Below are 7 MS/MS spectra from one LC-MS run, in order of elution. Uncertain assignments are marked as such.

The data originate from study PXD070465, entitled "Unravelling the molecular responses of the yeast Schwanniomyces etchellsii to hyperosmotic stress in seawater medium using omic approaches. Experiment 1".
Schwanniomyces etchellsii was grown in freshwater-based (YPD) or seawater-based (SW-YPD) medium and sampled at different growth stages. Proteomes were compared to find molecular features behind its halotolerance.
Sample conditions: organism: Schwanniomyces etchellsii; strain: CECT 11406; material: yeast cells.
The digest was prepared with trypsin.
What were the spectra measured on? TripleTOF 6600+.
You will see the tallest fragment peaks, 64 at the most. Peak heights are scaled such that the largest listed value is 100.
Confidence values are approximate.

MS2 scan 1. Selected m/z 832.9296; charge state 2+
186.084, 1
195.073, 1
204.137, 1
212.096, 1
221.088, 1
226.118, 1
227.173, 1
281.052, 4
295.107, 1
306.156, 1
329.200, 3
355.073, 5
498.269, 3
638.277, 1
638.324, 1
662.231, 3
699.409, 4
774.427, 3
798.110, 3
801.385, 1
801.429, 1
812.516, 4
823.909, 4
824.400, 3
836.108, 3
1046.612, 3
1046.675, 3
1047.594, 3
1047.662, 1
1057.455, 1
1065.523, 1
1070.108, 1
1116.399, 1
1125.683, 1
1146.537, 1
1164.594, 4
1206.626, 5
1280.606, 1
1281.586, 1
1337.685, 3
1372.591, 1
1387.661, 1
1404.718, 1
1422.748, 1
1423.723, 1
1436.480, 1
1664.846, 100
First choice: NKDTC[Carbamidomethyl]PHIVVATPGR (confidence 90%)
Bonds covered: 5 of 14
Marked peaks:
- b2-NH3, 226.118
- y7, 699.409
- prec-H2O^2, 823.909
- y10, 1046.612
- b9, 1065.523
- b10, 1164.594
- y11, 1206.626
- y13-H2O, 1404.718
- prec, 1664.846

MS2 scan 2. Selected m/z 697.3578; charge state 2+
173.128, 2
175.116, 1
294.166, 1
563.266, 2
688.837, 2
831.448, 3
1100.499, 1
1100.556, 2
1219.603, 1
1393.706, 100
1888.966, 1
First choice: HRGPDWSGNVIR (confidence 90%)
Bonds covered: 3 of 11
Marked peaks:
- y1, 175.116
- b2, 294.166
- b5, 563.266
- prec-NH3^2, 688.837
- y7, 831.448
- y10, 1100.556
- b11, 1219.603
- prec, 1393.706

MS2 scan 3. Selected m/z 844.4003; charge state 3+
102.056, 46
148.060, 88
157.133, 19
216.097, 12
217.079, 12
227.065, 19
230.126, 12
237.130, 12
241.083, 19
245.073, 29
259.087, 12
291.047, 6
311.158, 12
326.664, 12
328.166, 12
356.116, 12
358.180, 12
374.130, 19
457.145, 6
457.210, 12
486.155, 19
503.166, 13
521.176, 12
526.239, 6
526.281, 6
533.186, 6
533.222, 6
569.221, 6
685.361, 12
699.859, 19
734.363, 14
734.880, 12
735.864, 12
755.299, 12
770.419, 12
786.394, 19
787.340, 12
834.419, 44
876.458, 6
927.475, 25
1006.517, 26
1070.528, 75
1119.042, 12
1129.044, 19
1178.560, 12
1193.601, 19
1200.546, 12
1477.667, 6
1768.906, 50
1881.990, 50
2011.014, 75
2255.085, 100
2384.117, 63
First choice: ISENGQRDLDRIAAQTLEEDEE (confidence 90%)
Bonds covered: 8 of 21
Marked peaks:
- imm. E, 102.056
- y1, 148.060
- y4-H2O, 503.166
- y4, 521.176
- b13^2, 734.880
- b15^2, 834.419
- b19^2, 1070.528
- b20-H2O^2, 1119.042
- y21-H2O^2, 1200.546
- b16, 1768.906
- b17, 1881.990
- b18, 2011.014
- b20, 2255.085
- b21, 2384.117

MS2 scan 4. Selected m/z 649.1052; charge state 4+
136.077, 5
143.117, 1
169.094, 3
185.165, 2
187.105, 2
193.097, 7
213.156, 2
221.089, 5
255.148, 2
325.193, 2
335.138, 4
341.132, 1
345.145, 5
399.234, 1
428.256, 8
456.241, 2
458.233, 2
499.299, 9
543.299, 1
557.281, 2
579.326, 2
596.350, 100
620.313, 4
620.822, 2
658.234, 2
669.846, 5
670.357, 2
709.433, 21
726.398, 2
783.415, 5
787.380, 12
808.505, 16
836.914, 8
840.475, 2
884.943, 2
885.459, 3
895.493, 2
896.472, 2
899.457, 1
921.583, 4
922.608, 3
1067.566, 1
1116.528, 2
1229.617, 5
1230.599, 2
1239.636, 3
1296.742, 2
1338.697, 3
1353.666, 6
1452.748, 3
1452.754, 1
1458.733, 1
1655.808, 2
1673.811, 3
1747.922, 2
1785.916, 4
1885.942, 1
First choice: GYNPENLKEALTGADVIVIPAGVPR (confidence 99%)
Bonds covered: 12 of 24
Marked peaks:
- imm. Y, 136.077
- a2, 193.097
- b2, 221.089
- y2-NH3, 255.148
- b3, 335.138
- y4, 428.256
- y5, 499.299
- y6-NH3, 579.326
- y6, 596.350
- b6-NH3, 658.234
- y7, 709.433
- b15^2, 787.380
- y8, 808.505
- b16^2, 836.914
- b17-NH3^2, 884.943
- y9, 921.583
- b10, 1116.528
- b11, 1229.617
- b14, 1458.733
- b16-NH3, 1655.808
- b17, 1785.916

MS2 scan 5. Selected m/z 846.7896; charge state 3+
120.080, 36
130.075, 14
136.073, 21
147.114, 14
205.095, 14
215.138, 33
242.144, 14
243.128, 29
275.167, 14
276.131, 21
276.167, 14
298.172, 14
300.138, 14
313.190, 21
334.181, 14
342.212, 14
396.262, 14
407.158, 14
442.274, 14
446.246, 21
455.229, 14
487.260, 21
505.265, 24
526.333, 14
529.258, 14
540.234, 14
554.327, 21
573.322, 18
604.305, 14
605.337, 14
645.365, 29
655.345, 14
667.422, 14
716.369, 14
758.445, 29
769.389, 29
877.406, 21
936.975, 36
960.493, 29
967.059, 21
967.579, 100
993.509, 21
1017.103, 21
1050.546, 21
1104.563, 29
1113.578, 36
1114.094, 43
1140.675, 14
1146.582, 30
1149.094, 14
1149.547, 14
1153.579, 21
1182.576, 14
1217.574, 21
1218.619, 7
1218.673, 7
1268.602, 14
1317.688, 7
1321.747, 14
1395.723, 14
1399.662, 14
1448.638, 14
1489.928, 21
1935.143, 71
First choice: GALAGAILSEKPNVAWSDIAGLEGAK (confidence 90%)
Bonds covered: 11 of 25
Marked peaks:
- y1, 147.114
- y3, 275.167
- b4, 313.190
- a7, 526.333
- b7, 554.327
- y7, 645.365
- b8, 667.422
- y8, 758.445
- y10, 960.493
- y22^2, 1113.578
- y11, 1146.582
- y23^2, 1149.094
- b14, 1321.747

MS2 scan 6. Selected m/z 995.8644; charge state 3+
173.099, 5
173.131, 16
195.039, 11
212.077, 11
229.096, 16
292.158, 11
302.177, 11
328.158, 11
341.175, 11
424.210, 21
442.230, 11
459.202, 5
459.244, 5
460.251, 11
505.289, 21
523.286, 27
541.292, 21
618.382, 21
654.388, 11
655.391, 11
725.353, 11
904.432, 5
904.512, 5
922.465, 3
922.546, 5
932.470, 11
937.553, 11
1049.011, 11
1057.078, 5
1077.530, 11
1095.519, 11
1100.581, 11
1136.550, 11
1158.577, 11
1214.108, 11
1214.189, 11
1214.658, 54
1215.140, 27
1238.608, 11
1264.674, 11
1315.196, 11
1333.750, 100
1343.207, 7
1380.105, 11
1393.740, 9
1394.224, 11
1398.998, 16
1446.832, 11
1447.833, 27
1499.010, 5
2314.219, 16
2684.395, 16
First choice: SLTGTVIDSGDGVTHVIPVAEGYVIGTSIK (confidence 60%)
Marked peaks:
- a2, 173.131
- b3, 302.177
- b5-H2O, 442.230
- b5, 460.251
- y5, 505.289
- b6-H2O, 541.292
- y6, 618.382
- b7-H2O, 654.388
- y9, 937.553
- y13, 1333.750
- y14, 1446.832
- y23, 2314.219
- y27, 2684.395

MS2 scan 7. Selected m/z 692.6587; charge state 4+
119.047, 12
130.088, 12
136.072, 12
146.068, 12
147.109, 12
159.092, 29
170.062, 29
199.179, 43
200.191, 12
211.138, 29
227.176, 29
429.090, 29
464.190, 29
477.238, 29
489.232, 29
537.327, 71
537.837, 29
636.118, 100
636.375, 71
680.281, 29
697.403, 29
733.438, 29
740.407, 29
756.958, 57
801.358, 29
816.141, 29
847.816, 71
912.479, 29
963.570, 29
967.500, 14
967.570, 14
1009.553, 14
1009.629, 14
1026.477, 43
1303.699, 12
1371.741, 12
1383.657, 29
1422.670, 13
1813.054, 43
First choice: LIPLLEYLATQPVKDVRPILNSFK (confidence 60%)
Marked peaks:
- y1-NH3, 130.088
- a2, 199.179
- b2, 227.176
- y4-H2O, 477.238
- y9^2, 537.327
- y22^4, 636.118
- y13^2, 756.958
- y22^3, 847.816
- y17^2, 963.570
- y16, 1813.054